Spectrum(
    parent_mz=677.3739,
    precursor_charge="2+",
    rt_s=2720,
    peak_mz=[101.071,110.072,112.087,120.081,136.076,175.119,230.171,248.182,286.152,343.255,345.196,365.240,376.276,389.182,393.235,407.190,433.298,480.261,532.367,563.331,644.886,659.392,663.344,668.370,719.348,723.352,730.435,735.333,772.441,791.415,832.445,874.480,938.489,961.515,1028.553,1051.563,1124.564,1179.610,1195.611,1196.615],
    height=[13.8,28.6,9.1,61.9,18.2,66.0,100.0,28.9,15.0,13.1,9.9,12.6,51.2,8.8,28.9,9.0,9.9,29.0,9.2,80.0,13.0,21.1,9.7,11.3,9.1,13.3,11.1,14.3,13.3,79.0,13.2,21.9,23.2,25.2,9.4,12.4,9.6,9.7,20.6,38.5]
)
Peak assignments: y1 = 175.119, y4 = 563.331, y7 = 874.480, y8 = 961.515, b1 = 393.235, b2 = 480.261, b5 = 791.415, b6 = 938.489, b7 = 1051.563, b8 = 1179.610, y2-NH3 = 286.152, a1 = 365.240, prec-H2O^2 = 668.370, imm. Q = 101.071, imm. R-NH3 = 112.087, imm. F = 120.081, imm. Y = 136.076, intact tag = 230.171
Interpretation: [TMT6plex]-YSPVDFLQR (0.99)
PTMs: a TMT 6/10/11-plex tag on the N-terminus
Chemical formula: C60[13C]4H97N14[15N]O17
Calculated mass: 1352.7291 Da
Precursor mass error: +3.0 ppm
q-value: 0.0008
Organism: Rattus norvegicus

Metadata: The sample is from Rattus norvegicus. Sample details: material: adenohypophysis; multiplexed conditions: negative control and GnRH (gonadorelin) treated. Digestion: trypsin. Mass spectrometer Q Exactive HF, fragmentation HCD.